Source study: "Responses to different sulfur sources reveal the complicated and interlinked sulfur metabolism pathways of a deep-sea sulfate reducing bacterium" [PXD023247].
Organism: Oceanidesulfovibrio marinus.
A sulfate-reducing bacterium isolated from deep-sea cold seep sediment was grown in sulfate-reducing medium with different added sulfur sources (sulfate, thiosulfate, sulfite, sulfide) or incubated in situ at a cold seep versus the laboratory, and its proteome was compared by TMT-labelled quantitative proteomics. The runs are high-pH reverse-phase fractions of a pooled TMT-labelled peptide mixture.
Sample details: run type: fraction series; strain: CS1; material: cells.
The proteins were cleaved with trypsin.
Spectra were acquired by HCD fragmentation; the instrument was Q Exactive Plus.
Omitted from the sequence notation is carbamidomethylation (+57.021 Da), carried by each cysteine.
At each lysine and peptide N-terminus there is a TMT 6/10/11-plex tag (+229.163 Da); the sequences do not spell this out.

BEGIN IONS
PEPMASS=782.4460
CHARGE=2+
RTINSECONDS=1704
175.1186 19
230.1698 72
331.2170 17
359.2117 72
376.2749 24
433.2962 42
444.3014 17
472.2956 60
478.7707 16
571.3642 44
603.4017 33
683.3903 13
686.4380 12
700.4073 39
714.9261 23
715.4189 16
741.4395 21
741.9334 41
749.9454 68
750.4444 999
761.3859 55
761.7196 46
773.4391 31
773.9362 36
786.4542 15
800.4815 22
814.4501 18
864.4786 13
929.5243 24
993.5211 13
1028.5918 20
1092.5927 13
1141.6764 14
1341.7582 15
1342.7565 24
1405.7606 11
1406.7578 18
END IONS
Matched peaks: 376.2749 -> y1 +K; 433.2962 -> y2 +G; 603.4017 -> y4 +GL; 864.4786 -> y6 +NM(ox); 993.5211 -> y7 +E; 1092.5927 -> y8 +V; 359.2117 -> b1 +E; 472.2956 -> b2 +I; 571.3642 -> b3 +V; 700.4073 -> b4 +E; 814.4501 -> b5 +N; 686.4380 -> y5-CH4SO; 800.4815 -> y6-CH4SO; 929.5243 -> y7-CH4SO; 1028.5918 -> y8-CH4SO; 1141.6764 -> y9-CH4SO; 331.2170 -> a1; 444.3014 -> a2; 786.4542 -> a5; 750.4444 -> parent-CH4SO++; 773.4391 -> parent-H2O++; 773.9362 -> parent-NH3++; 230.1698 -> intact tag
Best match: EIVENM(ox)GLGK - almost certain
Monoisotopic mass: 1562.8744 Da; Precursor mass error: +2.0 ppm; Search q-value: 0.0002; From protein: NADH-quinone oxidoreductase subunit M (DQK91_03435, A0A6P1ZKV0); Position in protein: 358-367; Organism: Oceanidesulfovibrio marinus; Neutral mass: 1562.877 Da